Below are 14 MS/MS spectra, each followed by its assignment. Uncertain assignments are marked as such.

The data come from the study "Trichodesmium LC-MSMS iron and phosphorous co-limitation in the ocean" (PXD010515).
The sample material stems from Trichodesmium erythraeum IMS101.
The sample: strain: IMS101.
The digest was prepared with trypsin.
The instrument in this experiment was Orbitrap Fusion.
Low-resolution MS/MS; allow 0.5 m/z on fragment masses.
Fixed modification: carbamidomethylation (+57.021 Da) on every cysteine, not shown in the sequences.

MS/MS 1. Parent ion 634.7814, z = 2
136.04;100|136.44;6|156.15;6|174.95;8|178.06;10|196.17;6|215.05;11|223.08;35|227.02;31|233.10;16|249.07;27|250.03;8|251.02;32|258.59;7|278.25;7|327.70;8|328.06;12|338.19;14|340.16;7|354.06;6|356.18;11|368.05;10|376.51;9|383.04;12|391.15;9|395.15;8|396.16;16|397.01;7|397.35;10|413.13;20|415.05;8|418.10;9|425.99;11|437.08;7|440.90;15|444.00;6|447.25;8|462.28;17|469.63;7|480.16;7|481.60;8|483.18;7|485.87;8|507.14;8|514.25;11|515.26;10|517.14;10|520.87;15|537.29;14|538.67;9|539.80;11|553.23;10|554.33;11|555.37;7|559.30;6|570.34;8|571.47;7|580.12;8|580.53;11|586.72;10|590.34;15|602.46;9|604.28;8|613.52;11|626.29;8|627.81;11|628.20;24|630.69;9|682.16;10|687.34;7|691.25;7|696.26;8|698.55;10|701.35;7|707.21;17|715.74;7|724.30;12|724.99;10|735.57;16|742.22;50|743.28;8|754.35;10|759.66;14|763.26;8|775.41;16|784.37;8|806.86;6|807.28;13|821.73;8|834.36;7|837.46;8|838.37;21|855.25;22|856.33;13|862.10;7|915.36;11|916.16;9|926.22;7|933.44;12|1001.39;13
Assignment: YSYLNNTGEAH (confidence 99%)
Calculated mass: 1267.5469 Da; Share of listed intensity explained: 28%; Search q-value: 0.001; Species: Trichodesmium erythraeum; Observed mass: 1267.548 Da; Stretches of unproven order: none
Peak labels:
* 156.15 = y1
* 223.08 = a2
* 227.02 = y2
* 233.10 = b2-18
* 251.02 = b2
* 356.18 = y3
* 395.15 = y4-18
* 396.16 = b3-18
* 413.13 = y4
* 514.25 = y5
* 553.23 = y10^2
* 628.20 = y6
* 742.22 = y7
* 743.28 = y7+i
* 837.46 = y8-18
* 838.37 = b7-18 or y8-17
* 855.25 = y8
* 1001.39 = y9-17

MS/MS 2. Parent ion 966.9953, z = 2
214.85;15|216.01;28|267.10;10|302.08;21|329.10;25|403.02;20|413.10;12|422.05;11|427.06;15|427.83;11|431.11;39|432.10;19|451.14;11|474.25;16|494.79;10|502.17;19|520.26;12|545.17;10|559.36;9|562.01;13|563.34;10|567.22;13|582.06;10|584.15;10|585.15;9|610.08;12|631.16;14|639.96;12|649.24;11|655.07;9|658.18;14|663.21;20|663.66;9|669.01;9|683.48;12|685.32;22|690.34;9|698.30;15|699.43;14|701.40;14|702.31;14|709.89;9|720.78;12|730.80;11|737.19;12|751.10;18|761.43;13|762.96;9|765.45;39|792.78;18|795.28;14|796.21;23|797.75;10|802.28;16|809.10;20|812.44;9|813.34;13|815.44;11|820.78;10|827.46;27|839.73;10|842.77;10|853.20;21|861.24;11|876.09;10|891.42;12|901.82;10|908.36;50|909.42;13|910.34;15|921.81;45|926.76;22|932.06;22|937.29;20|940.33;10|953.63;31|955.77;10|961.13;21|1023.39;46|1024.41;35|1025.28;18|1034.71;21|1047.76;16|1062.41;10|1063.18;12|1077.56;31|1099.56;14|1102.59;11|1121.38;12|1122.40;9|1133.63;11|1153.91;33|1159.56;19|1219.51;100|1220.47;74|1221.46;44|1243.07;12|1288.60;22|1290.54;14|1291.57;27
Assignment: LVPGFEAPVN[Deamidated]LAYSQGNR (confidence 65%) or LVPGFEAPVNLAYSQGN[Deamidated]R (confidence 20%) or LVPGFEAPVNLAYSQ[Deamidated]GNR (confidence 10%)
Observed mass: 1931.976 Da
Peak labels for the leading candidate:
* 329.10 = y3-17
* 474.25 = y4
* 795.28 = y7
* 812.44 = y15^2
* 908.36 = y8
* 909.42 = y8+i
* 910.34 = b9 or y17^2
* 1023.39 = y9
* 1024.41 = y9+i
* 1219.51 = y11
* 1220.47 = y11+i
* 1290.54 = y12

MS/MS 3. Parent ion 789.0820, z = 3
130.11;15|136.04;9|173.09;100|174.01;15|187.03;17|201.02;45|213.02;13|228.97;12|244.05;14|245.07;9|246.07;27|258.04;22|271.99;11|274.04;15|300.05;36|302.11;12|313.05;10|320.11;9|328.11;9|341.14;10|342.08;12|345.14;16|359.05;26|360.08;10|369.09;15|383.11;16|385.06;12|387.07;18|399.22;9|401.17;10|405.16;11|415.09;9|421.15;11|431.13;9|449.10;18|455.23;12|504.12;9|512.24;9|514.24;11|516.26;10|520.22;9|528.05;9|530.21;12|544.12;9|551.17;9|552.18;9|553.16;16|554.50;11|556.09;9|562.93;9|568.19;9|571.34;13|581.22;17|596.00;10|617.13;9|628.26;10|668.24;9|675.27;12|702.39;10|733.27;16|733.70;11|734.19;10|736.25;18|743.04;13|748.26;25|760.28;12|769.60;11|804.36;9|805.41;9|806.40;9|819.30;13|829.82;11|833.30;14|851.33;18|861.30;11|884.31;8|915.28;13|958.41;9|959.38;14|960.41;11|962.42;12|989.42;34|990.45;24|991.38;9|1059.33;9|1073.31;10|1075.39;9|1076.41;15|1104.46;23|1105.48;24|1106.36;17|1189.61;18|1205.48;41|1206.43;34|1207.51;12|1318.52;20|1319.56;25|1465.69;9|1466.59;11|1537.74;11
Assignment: SIGELVETAFITN[Deamidated]GKEGCLVVK (confidence 95%)
Calculated mass: 2364.2247 Da; Share of listed intensity explained: 38%; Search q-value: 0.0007; Species: Trichodesmium erythraeum; Observed mass: 2364.224 Da; Stretches of unproven order: S1-I2, L5-V6, T8-A9, G14-K15, G17-L19, V21-K22
Peak labels:
* 173.09 = a2 or y3^2
* 201.02 = b2
* 246.07 = y2
* 258.04 = b3
* 300.05 = b6^2
* 328.11 = y3-17
* 345.14 = y3
* 359.05 = a4
* 369.09 = b4-18
* 387.07 = b4
* 581.22 = b6-18 or b11^2
* 675.27 = y6
* 733.27 = y13^2
* 804.36 = y7
* 819.30 = y15^2
* 884.31 = y16^2
* 989.42 = y9
* 990.45 = y9+i
* 1104.46 = y10
* 1205.48 = y11
* 1206.43 = y11+i
* 1318.52 = y12
* 1465.69 = y13

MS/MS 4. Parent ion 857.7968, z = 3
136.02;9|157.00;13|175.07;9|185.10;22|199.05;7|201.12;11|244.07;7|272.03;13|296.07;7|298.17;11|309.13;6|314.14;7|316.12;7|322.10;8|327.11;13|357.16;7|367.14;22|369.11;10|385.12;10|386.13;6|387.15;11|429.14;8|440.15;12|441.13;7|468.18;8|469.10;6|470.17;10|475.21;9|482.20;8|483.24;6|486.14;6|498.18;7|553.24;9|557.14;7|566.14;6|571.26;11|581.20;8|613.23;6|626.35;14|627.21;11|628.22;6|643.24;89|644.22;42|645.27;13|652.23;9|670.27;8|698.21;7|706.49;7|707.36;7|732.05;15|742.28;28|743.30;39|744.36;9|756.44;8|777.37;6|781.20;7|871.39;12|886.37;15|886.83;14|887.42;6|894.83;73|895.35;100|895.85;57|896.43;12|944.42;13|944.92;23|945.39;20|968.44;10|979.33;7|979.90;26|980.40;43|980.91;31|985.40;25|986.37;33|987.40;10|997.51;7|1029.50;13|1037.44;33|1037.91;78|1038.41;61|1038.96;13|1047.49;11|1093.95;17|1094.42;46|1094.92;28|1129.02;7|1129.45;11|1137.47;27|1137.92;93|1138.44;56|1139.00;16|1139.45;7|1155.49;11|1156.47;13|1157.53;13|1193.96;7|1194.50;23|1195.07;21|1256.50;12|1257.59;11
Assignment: unassigned
Observed mass: 2570.369 Da

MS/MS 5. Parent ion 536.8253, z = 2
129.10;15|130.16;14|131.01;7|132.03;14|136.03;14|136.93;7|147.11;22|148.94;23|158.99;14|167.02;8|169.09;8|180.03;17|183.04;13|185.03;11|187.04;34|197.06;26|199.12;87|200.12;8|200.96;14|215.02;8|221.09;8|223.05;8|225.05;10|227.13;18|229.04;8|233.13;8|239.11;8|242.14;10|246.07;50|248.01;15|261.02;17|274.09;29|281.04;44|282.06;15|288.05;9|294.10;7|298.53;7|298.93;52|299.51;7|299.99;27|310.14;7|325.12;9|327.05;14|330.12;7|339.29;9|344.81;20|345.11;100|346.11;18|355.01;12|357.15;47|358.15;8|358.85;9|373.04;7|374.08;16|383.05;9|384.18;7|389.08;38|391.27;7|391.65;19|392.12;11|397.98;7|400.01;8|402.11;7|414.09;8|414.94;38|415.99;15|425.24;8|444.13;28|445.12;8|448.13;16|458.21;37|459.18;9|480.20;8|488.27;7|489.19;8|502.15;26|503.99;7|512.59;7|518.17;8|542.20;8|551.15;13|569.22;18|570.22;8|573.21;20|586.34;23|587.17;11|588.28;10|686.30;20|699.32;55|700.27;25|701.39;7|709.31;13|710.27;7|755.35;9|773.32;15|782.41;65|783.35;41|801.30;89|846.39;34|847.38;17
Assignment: LLM[Oxidation]LQLPTK (confidence 99%)
Calculated mass: 1071.6362 Da; Share of listed intensity explained: 27%; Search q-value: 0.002; Species: Trichodesmium erythraeum; Observed mass: 1071.636 Da; Stretches of unproven order: none
Peak labels:
* 147.11 = y1
* 199.12 = a2
* 227.13 = b2
* 248.01 = y2
* 345.11 = y3
* 374.08 = b3
* 458.21 = y4
* 459.18 = y4+i
* 480.20 = y8^2
* 569.22 = y5-17
* 570.22 = y5-17+i
* 586.34 = y5
* 587.17 = y5+i
* 699.32 = y6
* 700.27 = y6+i
* 846.39 = y7
* 847.38 = y7+i

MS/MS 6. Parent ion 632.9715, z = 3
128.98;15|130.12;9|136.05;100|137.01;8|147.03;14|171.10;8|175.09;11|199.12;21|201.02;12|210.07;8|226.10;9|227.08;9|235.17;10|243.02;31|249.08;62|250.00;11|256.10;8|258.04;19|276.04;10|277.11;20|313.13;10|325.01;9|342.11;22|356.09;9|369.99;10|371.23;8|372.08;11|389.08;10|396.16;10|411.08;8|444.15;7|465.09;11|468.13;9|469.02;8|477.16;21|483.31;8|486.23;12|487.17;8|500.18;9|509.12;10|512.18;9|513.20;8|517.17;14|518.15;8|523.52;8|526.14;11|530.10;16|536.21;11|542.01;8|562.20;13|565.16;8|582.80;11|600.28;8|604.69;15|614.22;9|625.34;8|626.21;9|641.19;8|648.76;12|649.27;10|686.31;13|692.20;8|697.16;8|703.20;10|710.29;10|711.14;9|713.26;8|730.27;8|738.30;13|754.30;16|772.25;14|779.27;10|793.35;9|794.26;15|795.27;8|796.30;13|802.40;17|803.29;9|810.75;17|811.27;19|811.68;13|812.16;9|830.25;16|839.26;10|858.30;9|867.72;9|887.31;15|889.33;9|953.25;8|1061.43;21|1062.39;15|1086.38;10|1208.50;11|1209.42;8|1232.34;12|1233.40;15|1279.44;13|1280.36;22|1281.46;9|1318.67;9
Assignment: YINQVAFSSAEEFIEK with a sodium ion in place of a proton (+21.982 Da); the site is not settled (confidence 90%)
Species: Trichodesmium erythraeum; Observed mass: 1895.893 Da
Peak labels:
* 136.05 = imm. Y
* 147.03 = y1
* 249.08 = a2
* 276.04 = y2
* 277.11 = b2
* 389.08 = y3
* 444.15 = y7^2
* 536.21 = y4
* 600.28 = b5-18
* 604.69 = y10^2
* 810.75 = y14^2
* 887.31 = y7
* 1061.43 = y9
* 1062.39 = y9+i
* 1208.50 = y10
* 1209.42 = y10+i
* 1279.44 = y11

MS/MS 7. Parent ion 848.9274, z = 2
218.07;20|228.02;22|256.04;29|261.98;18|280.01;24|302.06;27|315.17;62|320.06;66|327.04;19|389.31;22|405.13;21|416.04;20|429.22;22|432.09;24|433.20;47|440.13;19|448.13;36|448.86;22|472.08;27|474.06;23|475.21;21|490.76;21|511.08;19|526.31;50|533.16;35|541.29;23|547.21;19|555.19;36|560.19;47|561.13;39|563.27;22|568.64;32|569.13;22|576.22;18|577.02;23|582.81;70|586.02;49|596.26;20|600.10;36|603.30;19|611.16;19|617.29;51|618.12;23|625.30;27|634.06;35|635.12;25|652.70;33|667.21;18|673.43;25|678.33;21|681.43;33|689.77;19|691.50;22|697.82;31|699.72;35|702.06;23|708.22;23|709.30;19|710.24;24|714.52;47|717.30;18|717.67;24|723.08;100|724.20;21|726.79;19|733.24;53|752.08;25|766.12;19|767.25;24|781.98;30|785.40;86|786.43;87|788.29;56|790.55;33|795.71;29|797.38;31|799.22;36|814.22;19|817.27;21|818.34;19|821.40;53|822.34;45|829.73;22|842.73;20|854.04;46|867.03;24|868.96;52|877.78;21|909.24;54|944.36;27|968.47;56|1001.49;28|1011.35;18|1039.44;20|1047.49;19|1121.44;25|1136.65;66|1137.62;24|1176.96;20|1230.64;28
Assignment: N[Deamidated]GM[Oxidation]LQPHNVIFNPAK (confidence 98%)
Calculated mass: 1695.8403 Da; Share of listed intensity explained: 17%; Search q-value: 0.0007; Species: Trichodesmium erythraeum; Observed mass: 1695.840 Da; Stretches of unproven order: N1-M3, H7-N8, V9-I10, A14-K15
Peak labels:
* 218.07 = y2
* 302.06 = b3-18
* 315.17 = y3
* 320.06 = b3
* 405.13 = a4
* 416.04 = b4-17
* 429.22 = y4
* 433.20 = b4
* 576.22 = y5
* 788.29 = y7
* 909.24 = b8
* 1039.44 = y9
* 1121.44 = b10
* 1136.65 = y10
* 1137.62 = y10+i

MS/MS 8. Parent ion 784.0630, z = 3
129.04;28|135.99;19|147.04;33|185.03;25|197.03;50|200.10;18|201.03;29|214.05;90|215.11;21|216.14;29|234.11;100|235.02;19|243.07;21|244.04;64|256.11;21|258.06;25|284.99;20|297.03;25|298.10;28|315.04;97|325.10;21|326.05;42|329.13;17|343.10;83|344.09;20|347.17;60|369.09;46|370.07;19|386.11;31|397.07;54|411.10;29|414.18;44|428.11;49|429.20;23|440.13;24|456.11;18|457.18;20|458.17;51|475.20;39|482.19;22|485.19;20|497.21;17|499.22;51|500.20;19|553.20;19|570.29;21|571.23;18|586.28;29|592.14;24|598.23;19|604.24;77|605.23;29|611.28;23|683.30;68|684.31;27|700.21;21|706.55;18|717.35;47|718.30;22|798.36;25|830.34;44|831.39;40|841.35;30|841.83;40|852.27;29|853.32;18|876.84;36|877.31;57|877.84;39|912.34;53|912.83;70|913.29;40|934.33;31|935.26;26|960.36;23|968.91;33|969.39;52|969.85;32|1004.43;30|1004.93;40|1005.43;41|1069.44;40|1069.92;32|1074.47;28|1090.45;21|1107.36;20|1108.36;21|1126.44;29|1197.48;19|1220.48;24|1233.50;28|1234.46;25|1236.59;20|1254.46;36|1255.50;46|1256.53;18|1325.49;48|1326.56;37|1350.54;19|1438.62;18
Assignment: VNEALAAGADLAGSEELIEQISK with a sodium ion in place of a proton (+21.982 Da) (unlocalised) (confidence 90%)
Species: Trichodesmium erythraeum; Observed mass: 2349.167 Da
Peak labels:
* 129.04 = y1-18
* 147.04 = y1
* 197.03 = b2-17
* 214.05 = b2
* 234.11 = y2
* 315.04 = a3
* 325.10 = b3-18
* 329.13 = y3-18
* 343.10 = b3
* 347.17 = y3
* 397.07 = b4-17
* 414.18 = b4
* 457.18 = y4-18
* 475.20 = y4
* 570.29 = a6
* 586.28 = y5-18
* 598.23 = b6
* 604.24 = y5
* 605.23 = y5+i
* 717.35 = y6
* 718.30 = y6+i
* 830.34 = y7
* 841.83 = y16^2
* 877.31 = y17^2
* 912.83 = y18^2
* 969.39 = y19^2
* 1004.93 = y20^2
* 1069.44 = y21^2
* 1197.48 = y10
* 1236.59 = y11-18
* 1254.46 = y11
* 1325.49 = y12
* 1326.56 = y12+i
* 1438.62 = y13

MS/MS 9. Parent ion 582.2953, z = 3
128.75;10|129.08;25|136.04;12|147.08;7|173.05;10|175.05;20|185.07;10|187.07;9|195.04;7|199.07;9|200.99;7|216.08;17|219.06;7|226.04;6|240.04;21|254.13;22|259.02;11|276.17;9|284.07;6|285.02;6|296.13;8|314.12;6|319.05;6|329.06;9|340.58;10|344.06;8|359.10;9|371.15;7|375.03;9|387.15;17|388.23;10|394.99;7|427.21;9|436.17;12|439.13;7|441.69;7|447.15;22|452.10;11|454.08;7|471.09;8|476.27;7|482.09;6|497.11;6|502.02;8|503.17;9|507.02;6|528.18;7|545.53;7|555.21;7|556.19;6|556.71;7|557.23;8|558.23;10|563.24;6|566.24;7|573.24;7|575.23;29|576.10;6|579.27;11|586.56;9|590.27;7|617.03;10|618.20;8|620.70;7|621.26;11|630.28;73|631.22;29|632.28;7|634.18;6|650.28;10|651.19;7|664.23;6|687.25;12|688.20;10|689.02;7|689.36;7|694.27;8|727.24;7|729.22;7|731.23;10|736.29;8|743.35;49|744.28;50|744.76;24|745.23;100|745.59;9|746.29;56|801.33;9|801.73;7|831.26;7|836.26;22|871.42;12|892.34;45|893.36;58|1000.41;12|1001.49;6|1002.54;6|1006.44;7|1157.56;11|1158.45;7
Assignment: GSLNN[Deamidated]EEEKIGADIVR (confidence 60%) or GSLN[Deamidated]NEEEKIGADIVR (confidence 35%)
Species: Trichodesmium erythraeum; Observed mass: 1743.864 Da
Peak labels for the leading candidate:
* 175.05 = y1
* 240.04 = b3-18
* 387.15 = y3
* 427.21 = y8-18^2
* 436.17 = y8^2
* 555.21 = y5-18
* 558.23 = b10^2
* 573.24 = y5
* 586.56 = b11^2
* 630.28 = y6
* 631.22 = y6+i
* 687.25 = y12^2
* 736.29 = b14^2
* 743.35 = y7
* 744.28 = y13^2
* 745.23 = b7
* 801.33 = y14^2
* 871.42 = y8
* 1000.41 = y9
* 1001.49 = y9+i

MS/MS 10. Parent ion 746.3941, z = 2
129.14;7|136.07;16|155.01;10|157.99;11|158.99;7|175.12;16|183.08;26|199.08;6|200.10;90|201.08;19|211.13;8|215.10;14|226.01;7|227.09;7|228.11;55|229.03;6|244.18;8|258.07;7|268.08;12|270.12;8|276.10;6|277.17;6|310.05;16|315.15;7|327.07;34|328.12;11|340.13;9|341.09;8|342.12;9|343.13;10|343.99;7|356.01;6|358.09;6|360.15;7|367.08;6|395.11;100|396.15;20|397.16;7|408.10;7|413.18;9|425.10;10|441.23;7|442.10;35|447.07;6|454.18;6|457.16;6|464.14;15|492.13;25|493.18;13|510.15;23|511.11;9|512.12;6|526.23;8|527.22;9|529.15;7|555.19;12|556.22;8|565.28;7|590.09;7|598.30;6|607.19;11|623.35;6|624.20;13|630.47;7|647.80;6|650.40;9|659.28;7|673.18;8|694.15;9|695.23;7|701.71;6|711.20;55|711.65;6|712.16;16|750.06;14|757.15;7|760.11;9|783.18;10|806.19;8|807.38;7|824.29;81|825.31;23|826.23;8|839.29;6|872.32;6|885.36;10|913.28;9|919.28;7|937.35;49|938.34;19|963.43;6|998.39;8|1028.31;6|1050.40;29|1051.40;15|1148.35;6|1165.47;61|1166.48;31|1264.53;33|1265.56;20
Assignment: NLVDIILSNN[Deamidated]GYR (confidence 95%)
Calculated mass: 1490.7729 Da; Share of listed intensity explained: 64%; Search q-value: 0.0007; Species: Trichodesmium erythraeum; Observed mass: 1490.774 Da; Stretches of unproven order: N1-L2, G11-Y12
Peak labels:
* 136.07 = imm. Y
* 157.99 = y1-17
* 175.12 = y1
* 200.10 = a2
* 211.13 = b2-17
* 228.11 = b2
* 310.05 = b3-17
* 327.07 = b3
* 356.01 = y6^2
* 395.11 = y3
* 396.15 = y3+i
* 425.10 = b4-17
* 442.10 = b4
* 492.13 = y4-18
* 510.15 = y4
* 511.11 = y4+i
* 527.22 = a5
* 555.19 = b5
* 607.19 = y5-17
* 624.20 = y5
* 694.15 = y6-17
* 711.20 = y6
* 806.19 = y7-18
* 824.29 = y7
* 825.31 = y7+i
* 919.28 = y8-18
* 937.35 = y8
* 938.34 = y8+i
* 1050.40 = y9
* 1051.40 = y9+i
* 1165.47 = y10
* 1166.48 = y10+i
* 1264.53 = y11
* 1265.56 = y11+i

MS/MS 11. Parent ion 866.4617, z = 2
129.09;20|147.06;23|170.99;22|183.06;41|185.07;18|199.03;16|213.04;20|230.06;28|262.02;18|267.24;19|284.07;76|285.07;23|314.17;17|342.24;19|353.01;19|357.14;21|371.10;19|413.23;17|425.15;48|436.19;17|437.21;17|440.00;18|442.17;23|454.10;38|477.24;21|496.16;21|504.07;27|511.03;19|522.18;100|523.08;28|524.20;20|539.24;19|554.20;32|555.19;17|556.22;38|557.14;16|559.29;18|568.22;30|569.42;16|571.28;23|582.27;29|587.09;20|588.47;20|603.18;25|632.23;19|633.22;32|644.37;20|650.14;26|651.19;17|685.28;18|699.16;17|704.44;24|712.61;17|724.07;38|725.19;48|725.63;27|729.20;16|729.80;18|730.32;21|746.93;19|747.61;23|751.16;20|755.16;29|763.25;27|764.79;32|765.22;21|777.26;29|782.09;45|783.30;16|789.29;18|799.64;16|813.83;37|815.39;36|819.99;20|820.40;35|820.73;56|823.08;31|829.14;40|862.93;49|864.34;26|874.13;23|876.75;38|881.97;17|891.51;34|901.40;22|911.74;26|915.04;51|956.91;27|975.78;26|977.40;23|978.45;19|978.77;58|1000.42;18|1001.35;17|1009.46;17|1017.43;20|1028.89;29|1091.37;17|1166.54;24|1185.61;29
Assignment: IGIPDASTITIQPYDK (confidence 99%)
Calculated mass: 1730.9091 Da; Share of listed intensity explained: 22%; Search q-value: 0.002; Species: Trichodesmium erythraeum; Observed mass: 1730.909 Da; Stretches of unproven order: I1-G2, P4-D5, A6-T8
Peak labels:
* 129.09 = y1-18
* 147.06 = y1
* 170.99 = b2
* 262.02 = y2
* 284.07 = b3
* 425.15 = y3
* 496.16 = b5
* 522.18 = y4
* 523.08 = y4+i
* 539.24 = a6
* 632.23 = y5-18
* 650.14 = y5
* 725.19 = y13^2
* 755.16 = b8
* 763.25 = y6
* 864.34 = y7
* 977.40 = y8
* 978.45 = y8+i

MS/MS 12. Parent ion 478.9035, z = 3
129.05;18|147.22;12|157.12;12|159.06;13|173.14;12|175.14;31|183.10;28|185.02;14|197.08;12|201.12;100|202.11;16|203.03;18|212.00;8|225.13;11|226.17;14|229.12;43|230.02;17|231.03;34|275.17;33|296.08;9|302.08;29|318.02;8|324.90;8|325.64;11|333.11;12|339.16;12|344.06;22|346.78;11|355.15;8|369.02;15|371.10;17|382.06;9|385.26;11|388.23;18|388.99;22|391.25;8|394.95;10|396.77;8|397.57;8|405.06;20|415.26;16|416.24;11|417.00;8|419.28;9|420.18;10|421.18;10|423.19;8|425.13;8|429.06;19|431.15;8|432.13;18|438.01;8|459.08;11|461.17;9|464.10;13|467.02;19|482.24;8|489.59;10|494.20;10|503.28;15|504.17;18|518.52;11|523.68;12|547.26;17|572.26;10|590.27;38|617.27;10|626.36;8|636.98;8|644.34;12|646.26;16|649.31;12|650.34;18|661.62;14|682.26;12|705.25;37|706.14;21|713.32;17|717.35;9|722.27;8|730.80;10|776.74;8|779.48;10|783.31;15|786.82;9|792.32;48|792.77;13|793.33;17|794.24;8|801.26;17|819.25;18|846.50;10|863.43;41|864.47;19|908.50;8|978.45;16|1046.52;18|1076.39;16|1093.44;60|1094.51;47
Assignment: IDIN[Deamidated]DASDSDLKK (confidence 98%)
Calculated mass: 1433.6886 Da; Share of listed intensity explained: 38%; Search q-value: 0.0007; Species: Trichodesmium erythraeum; Observed mass: 1433.689 Da; Stretches of unproven order: I1-D2
Peak labels:
* 129.05 = y1-18
* 201.12 = a2
* 212.00 = b2-17
* 229.12 = b2
* 275.17 = y2
* 388.23 = y3
* 396.77 = y7^2
* 423.19 = b8^2 or y8-18^2
* 432.13 = y8^2
* 489.59 = y9^2
* 503.28 = y4
* 547.26 = y10^2
* 572.26 = b5 or y5-18
* 590.27 = y5
* 626.36 = b6-17
* 705.25 = y6
* 706.14 = y6+i
* 792.32 = y7
* 863.43 = y8
* 864.47 = y8+i
* 978.45 = y9
* 1093.44 = y10
* 1094.51 = y10+i

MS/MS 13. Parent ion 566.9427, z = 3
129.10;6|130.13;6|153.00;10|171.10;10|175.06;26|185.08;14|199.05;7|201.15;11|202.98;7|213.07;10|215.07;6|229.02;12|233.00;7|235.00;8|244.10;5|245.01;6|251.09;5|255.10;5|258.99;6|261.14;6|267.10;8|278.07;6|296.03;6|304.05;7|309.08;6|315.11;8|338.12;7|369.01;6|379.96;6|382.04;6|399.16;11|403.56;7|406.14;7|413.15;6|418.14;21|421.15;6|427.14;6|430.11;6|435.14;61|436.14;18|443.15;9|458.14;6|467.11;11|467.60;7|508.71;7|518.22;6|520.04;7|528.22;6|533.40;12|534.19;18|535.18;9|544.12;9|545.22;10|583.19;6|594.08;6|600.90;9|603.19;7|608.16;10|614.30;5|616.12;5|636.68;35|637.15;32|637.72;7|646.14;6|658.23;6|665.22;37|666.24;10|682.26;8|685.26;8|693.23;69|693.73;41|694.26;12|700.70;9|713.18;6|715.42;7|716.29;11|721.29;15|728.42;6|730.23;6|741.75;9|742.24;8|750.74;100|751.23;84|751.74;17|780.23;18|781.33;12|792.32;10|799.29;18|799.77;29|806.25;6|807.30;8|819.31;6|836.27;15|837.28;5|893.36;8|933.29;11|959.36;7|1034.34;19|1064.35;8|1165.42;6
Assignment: none found
Observed mass: 1697.806 Da

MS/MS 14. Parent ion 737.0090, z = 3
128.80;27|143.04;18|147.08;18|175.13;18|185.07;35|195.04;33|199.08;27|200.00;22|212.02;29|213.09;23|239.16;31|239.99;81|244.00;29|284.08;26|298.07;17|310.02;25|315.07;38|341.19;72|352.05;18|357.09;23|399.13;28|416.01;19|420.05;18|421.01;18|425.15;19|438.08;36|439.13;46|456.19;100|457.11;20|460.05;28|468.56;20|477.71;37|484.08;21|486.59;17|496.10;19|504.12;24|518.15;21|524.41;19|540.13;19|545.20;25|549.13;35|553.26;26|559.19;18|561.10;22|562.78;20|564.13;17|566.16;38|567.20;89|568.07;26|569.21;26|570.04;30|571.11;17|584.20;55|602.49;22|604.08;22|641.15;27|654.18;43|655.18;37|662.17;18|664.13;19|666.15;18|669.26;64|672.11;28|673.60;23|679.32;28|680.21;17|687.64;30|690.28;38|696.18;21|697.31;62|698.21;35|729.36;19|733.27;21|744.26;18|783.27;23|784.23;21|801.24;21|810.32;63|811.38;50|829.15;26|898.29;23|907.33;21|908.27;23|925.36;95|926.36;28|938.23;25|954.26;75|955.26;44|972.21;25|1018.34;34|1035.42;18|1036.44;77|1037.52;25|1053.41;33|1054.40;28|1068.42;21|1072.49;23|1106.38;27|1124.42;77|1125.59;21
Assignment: QQEGNDENGLAQDLLQN[Deamidated]GHK (confidence 98%)
Calculated mass: 2208.0043 Da; Share of listed intensity explained: 39%; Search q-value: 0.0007; Species: Trichodesmium erythraeum; Observed mass: 2208.005 Da; Stretches of unproven order: Q1-D6, N8-G9
Peak labels:
* 147.08 = y1
* 239.99 = b2-17
* 284.08 = y2
* 341.19 = y3
* 425.15 = b4-18
* 438.08 = y4-18
* 456.19 = y4
* 457.11 = y4+i
* 540.13 = b5-17
* 562.78 = y10^2
* 566.16 = y5-18
* 584.20 = y5
* 654.18 = b6-18
* 672.11 = b6
* 679.32 = y6-18
* 697.31 = y6
* 698.21 = y6+i
* 783.27 = b7-18
* 801.24 = b7
* 810.32 = y7
* 898.29 = b8-17
* 925.36 = y8
* 926.36 = y8+i
* 954.26 = b9-18 or b18-18^2
* 972.21 = b9
* 1035.42 = y9-18
* 1053.41 = y9
* 1054.40 = y9+i
* 1124.42 = y10
* 1125.59 = y10+i